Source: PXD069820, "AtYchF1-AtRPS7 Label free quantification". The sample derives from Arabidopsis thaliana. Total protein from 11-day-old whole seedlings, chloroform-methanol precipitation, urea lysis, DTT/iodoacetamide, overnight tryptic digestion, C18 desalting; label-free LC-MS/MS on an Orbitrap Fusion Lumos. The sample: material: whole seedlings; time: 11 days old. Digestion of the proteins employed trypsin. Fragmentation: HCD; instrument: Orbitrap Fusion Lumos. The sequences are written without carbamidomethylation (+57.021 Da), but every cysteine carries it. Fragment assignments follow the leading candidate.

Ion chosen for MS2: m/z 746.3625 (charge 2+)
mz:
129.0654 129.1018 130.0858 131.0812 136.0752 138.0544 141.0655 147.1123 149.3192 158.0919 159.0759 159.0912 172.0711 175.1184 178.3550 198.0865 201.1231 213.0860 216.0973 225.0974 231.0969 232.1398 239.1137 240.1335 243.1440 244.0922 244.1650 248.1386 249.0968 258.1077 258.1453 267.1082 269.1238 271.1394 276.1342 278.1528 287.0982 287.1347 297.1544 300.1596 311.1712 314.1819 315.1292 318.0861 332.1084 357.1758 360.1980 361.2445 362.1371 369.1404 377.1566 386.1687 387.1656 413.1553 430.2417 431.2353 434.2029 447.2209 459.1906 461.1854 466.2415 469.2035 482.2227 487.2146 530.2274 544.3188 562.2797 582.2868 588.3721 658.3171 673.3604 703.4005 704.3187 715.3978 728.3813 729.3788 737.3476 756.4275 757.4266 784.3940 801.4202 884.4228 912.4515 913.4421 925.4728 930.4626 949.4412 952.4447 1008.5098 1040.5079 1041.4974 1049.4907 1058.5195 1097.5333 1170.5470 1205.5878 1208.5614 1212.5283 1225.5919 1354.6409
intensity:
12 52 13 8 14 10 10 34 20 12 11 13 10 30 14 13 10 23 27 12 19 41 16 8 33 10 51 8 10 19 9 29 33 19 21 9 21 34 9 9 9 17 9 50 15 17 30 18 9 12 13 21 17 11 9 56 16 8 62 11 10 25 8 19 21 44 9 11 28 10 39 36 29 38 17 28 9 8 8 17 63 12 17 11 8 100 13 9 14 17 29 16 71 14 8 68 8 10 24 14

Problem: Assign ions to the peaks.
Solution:
| m/z | ion |
|---|---|
| 175.1184 | y1 |
| 232.1398 | y2 |
| 360.1980 | y3 |
| 431.2353 | y4 |
| 544.3188 | y5 |
| 673.3604 | y6 |
| 801.4202 | y7 |
| 930.4626 | y8 |
| 1058.5195 | y9 |
| 1205.5878 | y10 |
| 159.0759 | b2 |
| 287.1347 | b3 |
| 434.2029 | b4 |
| 158.0919 | y1-NH3 |
| 784.3940 | y7-NH3 |
| 912.4515 | y8-H2O |
| 913.4421 | y8-NH3 |
| 1040.5079 | y9-H2O |
| 1041.4974 | y9-NH3 |
| 658.3171 | y11-H2O(2+) |
| 141.0655 | b2-H2O |
| 269.1238 | b3-H2O |
| 131.0812 | a2 |
| 386.1687 | internal QEQ |

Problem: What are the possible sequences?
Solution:
1. ASQFQEQELAQGR [high]

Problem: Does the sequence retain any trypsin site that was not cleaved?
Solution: It has none.

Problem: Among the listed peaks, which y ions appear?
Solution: y1, y2, y3, y4, y5, y6, y7, y8, y9 and y10.

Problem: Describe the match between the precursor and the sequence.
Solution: By calculation the m/z is 746.3630, which means an error of -0.6 ppm.